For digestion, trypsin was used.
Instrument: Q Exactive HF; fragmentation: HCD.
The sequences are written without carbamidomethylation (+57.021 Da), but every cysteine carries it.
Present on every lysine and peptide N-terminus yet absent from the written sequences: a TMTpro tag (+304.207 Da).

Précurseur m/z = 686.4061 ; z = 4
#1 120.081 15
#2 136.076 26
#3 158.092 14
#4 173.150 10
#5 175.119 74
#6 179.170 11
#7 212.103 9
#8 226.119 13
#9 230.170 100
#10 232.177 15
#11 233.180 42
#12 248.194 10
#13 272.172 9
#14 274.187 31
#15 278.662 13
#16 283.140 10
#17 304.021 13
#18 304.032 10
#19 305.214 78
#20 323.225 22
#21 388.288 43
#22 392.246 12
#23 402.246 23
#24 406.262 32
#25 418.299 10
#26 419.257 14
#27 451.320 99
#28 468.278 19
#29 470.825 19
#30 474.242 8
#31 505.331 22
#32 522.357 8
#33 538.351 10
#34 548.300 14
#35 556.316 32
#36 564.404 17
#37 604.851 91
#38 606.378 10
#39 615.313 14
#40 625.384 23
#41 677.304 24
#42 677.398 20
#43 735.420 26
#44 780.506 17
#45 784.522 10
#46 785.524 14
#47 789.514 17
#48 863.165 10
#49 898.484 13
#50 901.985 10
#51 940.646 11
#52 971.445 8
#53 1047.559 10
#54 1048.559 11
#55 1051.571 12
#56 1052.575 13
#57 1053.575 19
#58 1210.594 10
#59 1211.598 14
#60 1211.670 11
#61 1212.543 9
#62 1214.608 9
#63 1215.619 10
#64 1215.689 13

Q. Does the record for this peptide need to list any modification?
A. Nope.

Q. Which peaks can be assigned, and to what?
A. y1 +K at 451.320; y3 +GK at 940.646; y3^2 at 470.825; b1 +T at 406.262; b2 +V at 505.331; b3 +T at 606.378; b4 +E at 735.420; b5 +Y at 898.484; b10^2 at 901.985; imm. Y at 136.076; intact tag at 305.214

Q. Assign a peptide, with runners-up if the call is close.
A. TVTEYKVEEDGKK
Match confidence: 0.99
Lower-ranked matches: none found